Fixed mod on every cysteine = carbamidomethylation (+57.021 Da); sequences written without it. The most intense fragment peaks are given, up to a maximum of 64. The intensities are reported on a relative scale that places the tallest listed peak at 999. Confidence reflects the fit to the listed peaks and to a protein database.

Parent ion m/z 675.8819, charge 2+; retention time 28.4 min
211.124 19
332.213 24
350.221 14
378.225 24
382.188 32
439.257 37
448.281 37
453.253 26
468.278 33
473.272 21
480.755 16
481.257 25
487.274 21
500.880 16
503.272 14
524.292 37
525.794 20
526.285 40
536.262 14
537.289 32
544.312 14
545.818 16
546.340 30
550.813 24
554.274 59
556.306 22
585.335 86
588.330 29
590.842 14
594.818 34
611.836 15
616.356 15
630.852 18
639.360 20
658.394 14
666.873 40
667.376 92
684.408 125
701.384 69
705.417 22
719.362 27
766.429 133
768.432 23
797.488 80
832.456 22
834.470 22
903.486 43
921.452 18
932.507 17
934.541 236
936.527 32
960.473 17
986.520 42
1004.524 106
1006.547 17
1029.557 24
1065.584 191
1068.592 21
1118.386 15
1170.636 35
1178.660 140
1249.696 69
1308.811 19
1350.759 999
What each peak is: 448.281 [y4], 585.335 [y5], 684.408 [y6], 797.488 [y7], 934.541 [y8], 1065.584 [y9], 1178.660 [y10], 1249.696 [y11], 554.274 [b5], 766.429 [b7], 903.486 [b8], 1004.524 [b9], 524.292 [y9-H2O^2+], 616.356 [y11-H2O^2+], 536.262 [b5-H2O], 986.520 [b9-H2O], 666.873 [parent-H2O^2+], 667.376 [parent-NH3^2+], 1350.759 [parent], 350.221 [int(HLV)], 382.188 [int(IMH)], 481.257 [int(MHLV)], 487.274 [int(HLVH)]
Likeliest peptide: TAIMHLVHTISK - very high
Molecular formula: C60H103N17O16S; Monoisotopic mass: 1349.7489 Da; Mass error: +0.2 ppm; Intensity explained: 73%

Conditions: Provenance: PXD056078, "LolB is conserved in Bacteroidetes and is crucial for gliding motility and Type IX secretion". The sample was sourced from Flavobacterium johnsoniae. Enzyme used for proteolysis: trypsin. The data come from timsTOF Pro.